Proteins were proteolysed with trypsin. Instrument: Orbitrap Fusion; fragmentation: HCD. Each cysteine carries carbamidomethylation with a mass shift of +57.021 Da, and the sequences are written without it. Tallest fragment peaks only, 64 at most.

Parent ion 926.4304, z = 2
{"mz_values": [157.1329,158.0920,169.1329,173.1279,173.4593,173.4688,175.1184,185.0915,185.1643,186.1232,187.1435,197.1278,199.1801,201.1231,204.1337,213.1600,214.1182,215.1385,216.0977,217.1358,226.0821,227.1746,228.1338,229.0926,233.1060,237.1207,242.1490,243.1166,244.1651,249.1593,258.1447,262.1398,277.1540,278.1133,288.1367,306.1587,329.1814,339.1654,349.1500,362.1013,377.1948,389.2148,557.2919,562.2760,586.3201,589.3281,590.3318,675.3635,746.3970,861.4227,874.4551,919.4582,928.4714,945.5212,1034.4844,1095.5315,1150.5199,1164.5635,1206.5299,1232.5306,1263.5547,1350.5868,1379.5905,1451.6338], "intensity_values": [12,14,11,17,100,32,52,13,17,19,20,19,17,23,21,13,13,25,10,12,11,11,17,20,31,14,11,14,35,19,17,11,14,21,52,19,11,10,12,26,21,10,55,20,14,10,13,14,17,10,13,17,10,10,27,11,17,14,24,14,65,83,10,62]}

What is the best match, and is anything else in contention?
* VGMLTSGGDCQALNAAMR 99%

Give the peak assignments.
1350.59  y13
1263.55  y12
1451.63  y14
175.12  y1
288.14  b3
1034.48  y9
1206.53  y11
377.19  y3
562.28  y5
306.16  y2
746.40  y7
675.36  y6
158.09  y1-NH3
874.46  y8

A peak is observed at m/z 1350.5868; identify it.
Ion: y13. m/z: 1350.5868. Corresponds to the last 13 residues (SGGDCQALNAAMR), charge 1+.